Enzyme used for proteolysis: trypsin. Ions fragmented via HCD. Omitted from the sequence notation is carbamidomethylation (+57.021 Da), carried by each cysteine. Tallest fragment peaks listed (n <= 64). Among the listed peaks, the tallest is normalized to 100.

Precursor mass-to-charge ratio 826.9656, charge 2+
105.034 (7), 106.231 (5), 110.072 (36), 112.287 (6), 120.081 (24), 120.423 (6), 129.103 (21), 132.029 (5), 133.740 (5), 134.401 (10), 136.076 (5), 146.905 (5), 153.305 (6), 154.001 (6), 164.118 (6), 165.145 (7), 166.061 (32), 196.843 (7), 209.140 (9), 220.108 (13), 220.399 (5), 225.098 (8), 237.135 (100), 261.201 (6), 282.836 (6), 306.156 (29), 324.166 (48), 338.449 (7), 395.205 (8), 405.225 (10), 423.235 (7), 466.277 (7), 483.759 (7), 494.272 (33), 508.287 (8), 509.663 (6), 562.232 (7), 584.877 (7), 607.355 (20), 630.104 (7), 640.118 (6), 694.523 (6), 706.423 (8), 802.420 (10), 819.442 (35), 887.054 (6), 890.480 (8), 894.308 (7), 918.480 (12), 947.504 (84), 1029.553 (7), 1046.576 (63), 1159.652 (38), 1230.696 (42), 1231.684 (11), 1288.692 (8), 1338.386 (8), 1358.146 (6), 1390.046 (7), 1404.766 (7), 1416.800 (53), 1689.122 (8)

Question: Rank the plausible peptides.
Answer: VHSVAIVGAPFSRGQK
Confidence: firm

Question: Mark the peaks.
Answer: 110.072 = imm(H), 120.081 = imm(F), 129.103 = y1-H2O, 209.140 = a2, 225.098 = internal-HS, 237.135 = b2, 306.156 = b3-H2O, 324.166 = b3, 395.205 = internal-HSVA, 405.225 = b4-H2O, 423.235 = b4, 466.277 = b10^2, 494.272 = b5, 607.355 = b6, 706.423 = b7, 802.420 = y7-NH3, 819.442 = y7, 890.480 = y8, 947.504 = y9, 1029.553 = y10-NH3, 1046.576 = y10, 1159.652 = y11, 1230.696 = y12, 1416.800 = y14

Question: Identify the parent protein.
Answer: Arginase-2, mitochondrial (Arg2, O08691), residues 23 to 38.

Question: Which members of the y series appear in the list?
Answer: y7, y8, y9, y10, y11, y12 and y14.

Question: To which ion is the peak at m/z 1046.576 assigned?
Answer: m/z: 1046.576 | Ion: y10 | Description: the last 10 residues (VGAPFSRGQK), charge 1+

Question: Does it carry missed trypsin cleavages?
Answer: The peptide has 1, after R13.